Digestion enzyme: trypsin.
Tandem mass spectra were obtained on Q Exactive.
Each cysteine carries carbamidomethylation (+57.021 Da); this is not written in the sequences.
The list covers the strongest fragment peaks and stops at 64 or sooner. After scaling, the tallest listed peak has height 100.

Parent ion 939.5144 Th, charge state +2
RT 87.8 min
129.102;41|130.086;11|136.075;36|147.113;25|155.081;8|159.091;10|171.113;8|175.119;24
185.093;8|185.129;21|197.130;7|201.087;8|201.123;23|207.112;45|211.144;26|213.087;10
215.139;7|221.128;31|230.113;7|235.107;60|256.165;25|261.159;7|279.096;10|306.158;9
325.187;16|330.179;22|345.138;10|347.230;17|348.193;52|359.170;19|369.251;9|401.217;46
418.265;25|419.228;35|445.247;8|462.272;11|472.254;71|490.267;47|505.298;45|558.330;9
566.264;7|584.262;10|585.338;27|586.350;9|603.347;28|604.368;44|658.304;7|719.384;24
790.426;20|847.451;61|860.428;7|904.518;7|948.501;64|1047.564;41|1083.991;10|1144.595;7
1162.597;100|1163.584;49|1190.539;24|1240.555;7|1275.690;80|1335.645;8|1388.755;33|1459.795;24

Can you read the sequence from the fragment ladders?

The precursor at m/z 939.5144, charge 2+, has a neutral mass of 1877.014 Da.

y series, reading in from the C-terminus, initial value water plus a proton (19.018):
y1 147.113: +128.095 = K
y3 347.230: +200.117 = a gap (could be L/I + S, or T + V, in either order)
y4 418.265: +71.035 = A
y5 505.298: +87.033 = S
y6 604.368: +99.070 = V
y7 719.384: +115.016 = D
y8 790.426: +71.042 = A
y9 847.451: +57.025 = G
y10 948.501: +101.050 = T
y11 1047.564: +99.063 = V
y12 1162.597: +115.033 = D
y13 1275.690: +113.093 = L/I
y14 1388.755: +113.065 = L/I
y15 1459.795: +71.040 = A
Subtracting the last y ion from MH+: 418.23 = an unread stretch

b ladder (N-terminus first), start = proton (1.007):
b2 235.107: +234.100 = a gap (could be A + Y, or F + S, or H + P, in either order)
b3 348.193: +113.086 = L/I
b4 419.228: +71.035 = A
b5 490.267: +71.039 = A
b6 603.347: +113.080 = L/I

From these steps alone: {234.100}LAALLDVTGADVSA{200.117}K. L stands for leucine or isoleucine, which have the same mass.

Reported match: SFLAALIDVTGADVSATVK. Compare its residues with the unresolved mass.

The gap of 234.100 is SF, calculated 234.100.
The gap of 200.117 is TV, calculated 200.116.
The peptide's calculated mass is 1877.015 Da.

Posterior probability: 99%
Matched peaks: {"1162.597": "y12", "1275.690": "y13", "472.254": "b5-H2O", "948.501": "y10", "847.451": "y9", "235.107": "b2", "348.193": "b3", "490.267": "b5", "401.217": "b4-H2O", "207.112": "a2", "505.298": "y5", "604.368": "y6", "129.102": "y1-H2O", "1047.564": "y11", "419.228": "b4", "1388.755": "y14", "603.347": "b6", "585.338": "b6-H2O", "256.165": "int. LAA", "418.265": "y4", "147.113": "y1", "719.384": "y7", "1459.795": "y15", "201.123": "int. VT", "330.179": "b3-H2O", "185.129": "int. LA", "790.426": "y8", "347.230": "y3", "130.086": "y1-NH3", "462.272": "a5", "345.138": "int. TGAD", "369.251": "int. LAAL", "586.350": "y6-H2O", "261.159": "int. FL", "1144.595": "y12-H2O", "230.113": "int. TGA"}